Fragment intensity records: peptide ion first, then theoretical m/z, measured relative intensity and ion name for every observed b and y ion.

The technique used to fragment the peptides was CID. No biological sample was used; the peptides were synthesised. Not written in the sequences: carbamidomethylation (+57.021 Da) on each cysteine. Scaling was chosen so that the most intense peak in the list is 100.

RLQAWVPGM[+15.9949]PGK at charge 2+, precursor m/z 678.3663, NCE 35
204.134 [1] = y(2)
270.192 [2] = b(2)
301.187 [32] = y(3)
351.186 [1] = y(7)++
398.251 [2] = b(3)
426.248 [1] = b(7)++
444.226 [1] = y(8)++
448.222 [3] = y(4)
469.288 [3] = b(4)
505.244 [6] = y(5)
528.276 [2] = b(9)++
543.774 [2] = y(10)++
576.803 [2] = b(10)++
600.316 [1] = y(11)++
602.297 [58] = y(6)
605.313 [6] = b(11)++
655.367 [15] = b(5)
701.365 [6] = y(7)
754.436 [100] = b(6)
851.489 [3] = b(7)
887.444 [3] = y(8)
908.510 [5] = b(8)
958.482 [2] = y(9)
1055.546 [45] = b(9)
1086.540 [3] = y(10)
1152.598 [1] = b(10)
1199.624 [2] = y(11)
1209.620 [4] = b(11)

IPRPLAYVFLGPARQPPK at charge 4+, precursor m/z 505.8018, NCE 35
147.113 [1] = y(1)
171.113 [1] = y(3)++
184.126 [1] = b(3)++
209.131 [1] = y(5)+++
211.144 [2] = b(2)
232.810 [2] = y(6)+++
235.142 [4] = y(4)++
244.166 [1] = y(2)
265.161 [1] = y(7)+++
284.168 [1] = y(8)+++
289.195 [2] = b(5)++
313.193 [1] = y(5)++
321.863 [1] = y(9)+++
324.713 [10] = b(6)++
341.218 [3] = y(3)
367.245 [2] = b(3)
370.885 [18] = y(10)+++
397.238 [8] = y(7)++
403.908 [16] = y(11)+++
406.245 [23] = b(7)++
425.748 [39] = y(8)++
455.779 [46] = b(8)++
458.263 [22] = y(12)+++
464.298 [3] = b(4)
469.277 [2] = y(4)
482.290 [36] = y(9)++
517.977 [1] = b(14)+++
529.313 [20] = b(9)++
555.825 [100] = y(10)++
560.663 [1] = b(15)+++
577.382 [5] = b(5)
585.855 [18] = b(10)++
604.021 [13] = y(16)+++
605.359 [41] = y(11)++
614.366 [3] = b(11)++
625.365 [2] = b(17)+++
625.378 [2] = y(5)
648.419 [29] = b(6)
686.890 [31] = y(12)++
696.415 [1] = y(6)
698.411 [3] = b(13)++
722.409 [7] = y(13)++
776.462 [1] = b(14)++
793.468 [1] = y(7)
811.482 [27] = b(7)
827.477 [1] = y(15)++
840.491 [1] = b(15)++
850.489 [1] = y(8)
905.528 [1] = y(16)++
910.551 [7] = b(8)
963.573 [1] = y(9)
1057.619 [2] = b(9)
1227.725 [1] = b(11)

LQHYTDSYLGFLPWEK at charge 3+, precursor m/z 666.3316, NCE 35
242.150 [4] = b(2)
276.155 [2] = y(2)
280.147 [1] = y(4)++
322.164 [1] = b(5)++
336.689 [1] = y(5)++
379.209 [3] = b(3)
410.224 [3] = y(6)++
423.193 [3] = b(7)++
438.734 [4] = y(7)++
462.235 [10] = y(3)
495.276 [24] = y(8)++
504.725 [11] = b(8)++
542.272 [5] = b(4)
559.287 [100] = y(4)
561.267 [84] = b(9)++
576.808 [11] = y(9)++
589.777 [35] = b(10)++
620.324 [11] = y(10)++
643.320 [8] = b(5)
672.372 [15] = y(5)
719.854 [82] = b(12)++
728.361 [3] = y(12)++
758.347 [9] = b(6)
768.380 [5] = b(13)++
809.893 [5] = y(13)++
819.440 [29] = y(6)
845.379 [9] = b(7)
861.420 [5] = b(14)++
876.461 [90] = y(7)
878.422 [19] = y(14)++
925.941 [29] = b(15)++
942.452 [9] = y(15)++
989.545 [9] = y(8)
1008.442 [15] = b(8)
1121.526 [4] = b(9)
1152.609 [1] = y(9)
1178.548 [5] = b(10)
1325.616 [1] = b(11)
1438.700 [1] = b(12)

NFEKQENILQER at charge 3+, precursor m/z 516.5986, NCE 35
175.119 [3] = y(1)
216.614 [1] = y(3)++
260.132 [1] = b(4)++
262.119 [23] = b(2)
273.156 [12] = y(4)++
304.162 [8] = y(2)
324.161 [1] = b(5)++
329.698 [4] = y(5)++
386.719 [3] = y(6)++
388.682 [3] = b(6)++
391.161 [5] = b(3)
432.220 [53] = y(3)
445.704 [18] = b(7)++
451.241 [2] = y(7)++
502.246 [47] = b(8)++
545.304 [100] = y(4)
622.817 [6] = b(10)++
647.315 [2] = b(5)
658.388 [12] = y(5)
687.338 [3] = b(11)++
717.373 [10] = y(11)++
772.431 [5] = y(6)
776.357 [4] = b(6)
890.400 [15] = b(7)
901.474 [1] = y(7)
1003.484 [6] = b(8)
1029.532 [1] = y(8)
1116.568 [1] = b(9)

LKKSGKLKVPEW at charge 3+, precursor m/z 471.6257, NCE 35
205.097 [17] = y(1)
229.160 [1] = b(4)++
242.186 [8] = b(2)
321.719 [10] = b(6)++
334.140 [1] = y(2)
370.281 [2] = b(3)
378.261 [3] = b(7)++
386.224 [1] = y(6)++
431.193 [9] = y(3)
442.308 [3] = b(8)++
450.271 [4] = y(7)++
491.842 [10] = b(9)++
514.335 [2] = b(5)
522.298 [4] = y(9)++
530.261 [3] = y(4)
540.369 [5] = b(10)++
586.345 [30] = y(10)++
604.890 [100] = b(11)++
642.430 [7] = b(6)
650.393 [11] = y(11)++
658.356 [3] = y(5)
755.514 [1] = b(7)
771.440 [5] = y(6)
883.609 [1] = b(8)
899.535 [1] = y(7)
956.556 [1] = y(8)
982.677 [3] = b(9)
1043.588 [1] = y(9)
1171.683 [1] = y(10)

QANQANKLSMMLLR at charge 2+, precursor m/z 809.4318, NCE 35
288.203 [9] = y(2)
314.146 [8] = b(3)
378.193 [1] = b(7)++
401.287 [19] = y(3)
432.246 [1] = y(7)++
442.204 [5] = b(4)
478.251 [6] = b(9)++
496.293 [25] = y(8)++
513.242 [4] = b(5)
532.328 [26] = y(4)
543.772 [1] = b(10)++
553.315 [3] = y(9)++
588.833 [4] = y(10)++
609.292 [8] = b(11)++
627.284 [12] = b(6)
652.862 [12] = y(11)++
663.368 [27] = y(5)
665.834 [3] = b(12)++
709.884 [59] = y(12)++
722.376 [10] = b(13)++
745.403 [35] = y(13)++
750.400 [100] = y(6)
755.379 [18] = b(7)
863.484 [88] = y(7)
868.464 [9] = b(8)
955.496 [8] = b(9)
991.579 [32] = y(8)
1086.536 [2] = b(10)
1105.622 [61] = y(9)
1176.659 [46] = y(10)
1217.577 [3] = b(11)
1304.718 [11] = y(11)
1330.661 [4] = b(12)
1418.761 [6] = y(12)
1443.745 [11] = b(13)
1489.798 [5] = y(13)

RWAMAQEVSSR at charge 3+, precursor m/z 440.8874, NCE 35
172.097 [9] = b(2)++
175.095 [8] = y(3)++
175.119 [8] = y(1)
207.616 [2] = b(3)++
224.629 [9] = y(4)++
262.151 [24] = y(2)
273.136 [5] = b(4)++
289.151 [9] = y(5)++
308.655 [38] = b(5)++
343.188 [6] = b(2)
349.183 [100] = y(3)
353.180 [29] = y(6)++
372.684 [77] = b(6)++
388.698 [14] = y(7)++
414.225 [16] = b(3)
448.251 [87] = y(4)
454.219 [3] = y(8)++
486.740 [85] = b(8)++
489.737 [5] = y(9)++
530.256 [32] = b(9)++
545.265 [60] = b(4)
573.772 [3] = b(10)++
577.294 [91] = y(5)
582.777 [5] = y(10)++
616.302 [57] = b(5)
705.353 [7] = y(6)
744.361 [23] = b(6)
776.390 [3] = y(7)
873.404 [15] = b(7)
978.467 [1] = y(9)

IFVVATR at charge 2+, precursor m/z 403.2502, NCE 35
175.119 [1] = y(1)
223.640 [1] = y(4)++
261.160 [48] = b(2)
273.174 [2] = y(5)++
276.167 [3] = y(2)
346.708 [1] = y(6)++
347.204 [12] = y(3)
360.228 [18] = b(3)
446.272 [31] = y(4)
459.297 [6] = b(4)
530.334 [2] = b(5)
545.341 [100] = y(5)
631.381 [1] = b(6)
692.409 [5] = y(6)

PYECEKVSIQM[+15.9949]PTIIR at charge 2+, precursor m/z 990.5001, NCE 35
288.203 [1] = y(2)
390.166 [6] = b(3)
401.287 [3] = y(3)
494.286 [1] = y(8)++
502.335 [1] = y(4)
550.197 [7] = b(4)
587.337 [2] = y(10)++
599.388 [31] = y(5)
651.384 [5] = y(11)++
679.239 [23] = b(5)
691.310 [1] = b(11)++
715.905 [2] = y(12)++
746.423 [16] = y(6)
790.360 [2] = b(13)++
795.921 [9] = y(13)++
807.334 [35] = b(6)
846.902 [1] = b(14)++
860.442 [15] = y(14)++
874.482 [35] = y(7)
903.444 [1] = b(15)++
906.403 [54] = b(7)
941.974 [7] = y(15)++
993.435 [2] = b(8)
1074.598 [100] = y(9)
1106.519 [26] = b(9)
1173.666 [42] = y(10)
1234.577 [20] = b(10)
1301.761 [19] = y(11)
1381.613 [16] = b(11)
1430.804 [5] = y(12)
1478.665 [1] = b(12)
1579.713 [1] = b(13)
1590.834 [3] = y(13)
1692.797 [4] = b(14)
1719.877 [2] = y(14)
1805.881 [9] = b(15)
1882.940 [1] = y(15)

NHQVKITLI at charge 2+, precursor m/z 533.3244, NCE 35
240.122 [1] = b(4)++
245.186 [16] = y(2)
252.109 [33] = b(2)
294.210 [1] = y(5)++
304.169 [6] = b(5)++
346.234 [7] = y(3)
360.711 [8] = b(6)++
380.168 [13] = b(3)
407.773 [9] = y(7)++
411.235 [21] = b(7)++
459.318 [46] = y(4)
467.777 [100] = b(8)++
476.303 [41] = y(8)++
479.236 [44] = b(4)
587.413 [12] = y(5)
607.331 [7] = b(5)
686.481 [25] = y(6)
720.415 [18] = b(6)
814.540 [53] = y(7)
821.463 [20] = b(7)
934.547 [8] = b(8)
951.599 [1] = y(8)

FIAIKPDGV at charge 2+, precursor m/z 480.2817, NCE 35
175.108 [1] = y(2)
258.145 [1] = y(5)++
261.160 [37] = b(2)
287.192 [1] = b(5)++
290.135 [1] = y(3)
332.197 [8] = b(3)
335.718 [1] = b(6)++
350.205 [1] = y(7)++
387.187 [2] = y(4)
393.231 [1] = b(7)++
406.747 [1] = y(8)++
445.281 [5] = b(4)
515.282 [10] = y(5)
573.376 [1] = b(5)
628.366 [11] = y(6)
670.429 [1] = b(6)
699.404 [100] = y(7)
785.456 [1] = b(7)
812.488 [1] = y(8)
842.477 [1] = b(8)

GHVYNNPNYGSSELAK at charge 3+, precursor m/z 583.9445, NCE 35
166.121 [1] = y(3)++
195.088 [2] = b(2)
218.150 [2] = y(2)
229.113 [1] = b(4)++
274.158 [1] = y(5)++
286.135 [1] = b(5)++
294.156 [2] = b(3)
317.674 [1] = y(6)++
331.234 [1] = y(3)
343.156 [4] = b(6)++
346.185 [1] = y(7)++
391.683 [3] = b(7)++
427.716 [11] = y(8)++
448.704 [20] = b(8)++
457.219 [2] = b(4)
460.277 [3] = y(4)
530.236 [100] = b(9)++
533.264 [51] = y(10)++
547.309 [11] = y(5)
558.747 [9] = b(10)++
571.262 [4] = b(5)
590.286 [1] = y(11)++
602.263 [3] = b(11)++
634.341 [14] = y(6)
645.779 [1] = b(12)++
647.307 [1] = y(12)++
685.305 [45] = b(6)
691.362 [74] = y(7)
710.300 [2] = b(13)++
728.839 [1] = y(13)++
766.842 [4] = b(14)++
778.373 [2] = y(14)++
782.358 [1] = b(7)
802.360 [8] = b(15)++
854.425 [24] = y(8)
896.401 [8] = b(8)
968.468 [3] = y(9)
1059.464 [1] = b(9)
1065.521 [1] = y(10)
1116.486 [1] = b(10)
1419.592 [1] = b(13)